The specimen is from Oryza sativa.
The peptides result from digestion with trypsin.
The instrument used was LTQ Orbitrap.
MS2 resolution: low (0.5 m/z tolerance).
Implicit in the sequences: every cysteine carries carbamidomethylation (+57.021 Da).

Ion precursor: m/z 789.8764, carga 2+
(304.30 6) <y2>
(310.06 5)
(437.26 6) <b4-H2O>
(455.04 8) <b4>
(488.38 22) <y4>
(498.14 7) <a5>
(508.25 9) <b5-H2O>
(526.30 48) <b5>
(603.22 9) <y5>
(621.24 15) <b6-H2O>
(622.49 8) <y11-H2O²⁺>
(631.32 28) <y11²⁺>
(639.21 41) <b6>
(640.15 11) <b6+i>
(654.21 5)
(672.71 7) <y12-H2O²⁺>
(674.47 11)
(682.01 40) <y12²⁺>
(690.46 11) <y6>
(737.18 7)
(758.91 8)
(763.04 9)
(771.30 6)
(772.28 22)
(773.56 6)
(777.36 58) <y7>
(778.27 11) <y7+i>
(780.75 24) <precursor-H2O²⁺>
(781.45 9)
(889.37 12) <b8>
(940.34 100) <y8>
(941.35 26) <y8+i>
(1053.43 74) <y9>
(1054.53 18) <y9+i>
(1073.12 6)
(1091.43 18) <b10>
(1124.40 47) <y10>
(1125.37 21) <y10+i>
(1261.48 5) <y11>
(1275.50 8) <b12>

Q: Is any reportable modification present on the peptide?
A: No, nothing to report.

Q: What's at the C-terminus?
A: R, arginine.

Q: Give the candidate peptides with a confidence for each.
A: {"SETHALYSSDAIER": "almost certain"}

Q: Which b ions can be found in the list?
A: b4, b5, b6, b8, b10 and b12.

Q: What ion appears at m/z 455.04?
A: Peak at m/z 455.04, assigned b4: the first 4 residues (SETH), charge 1+.

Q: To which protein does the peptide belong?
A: Alanine aminotransferase 2 (OsJ_25140, B9FU86), residues 147 to 160.

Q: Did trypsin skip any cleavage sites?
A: It has none.